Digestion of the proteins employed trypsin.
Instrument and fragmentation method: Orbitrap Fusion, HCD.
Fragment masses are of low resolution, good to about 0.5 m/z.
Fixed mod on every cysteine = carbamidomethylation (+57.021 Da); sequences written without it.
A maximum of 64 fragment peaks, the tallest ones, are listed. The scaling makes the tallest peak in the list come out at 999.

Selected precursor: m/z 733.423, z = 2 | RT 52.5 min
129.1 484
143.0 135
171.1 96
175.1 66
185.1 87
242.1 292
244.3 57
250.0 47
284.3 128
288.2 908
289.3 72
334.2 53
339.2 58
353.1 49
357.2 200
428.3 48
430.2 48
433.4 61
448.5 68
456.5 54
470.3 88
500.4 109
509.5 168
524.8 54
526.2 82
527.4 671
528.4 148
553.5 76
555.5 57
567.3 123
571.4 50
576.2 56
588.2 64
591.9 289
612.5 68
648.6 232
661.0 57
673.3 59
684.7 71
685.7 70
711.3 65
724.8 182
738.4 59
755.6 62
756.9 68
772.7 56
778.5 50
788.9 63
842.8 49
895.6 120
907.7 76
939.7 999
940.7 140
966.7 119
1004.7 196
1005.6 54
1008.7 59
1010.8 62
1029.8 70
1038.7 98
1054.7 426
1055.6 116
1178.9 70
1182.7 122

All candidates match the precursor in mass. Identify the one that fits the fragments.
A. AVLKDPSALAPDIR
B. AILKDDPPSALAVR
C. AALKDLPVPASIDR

Answer: A

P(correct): 99%
Explained peaks: a2 143.0, b2 171.1, y1 175.1, b3 284.3, y2 288.2, y9(2+) 470.3, y4 500.4, b5-H2O 509.5, b5 527.4, b5 isotope 528.4, y5-H2O 553.5, y5 571.4, y11(2+) 591.9, y12(2+) 648.6, b7 711.3, prec-H2O(2+) 724.8, y7-NH3 738.4, y7 755.6, b9 895.6, y9 939.7, y9 isotope 940.7, b10 966.7, y10 1054.7, y10 isotope 1055.6, y11 1182.7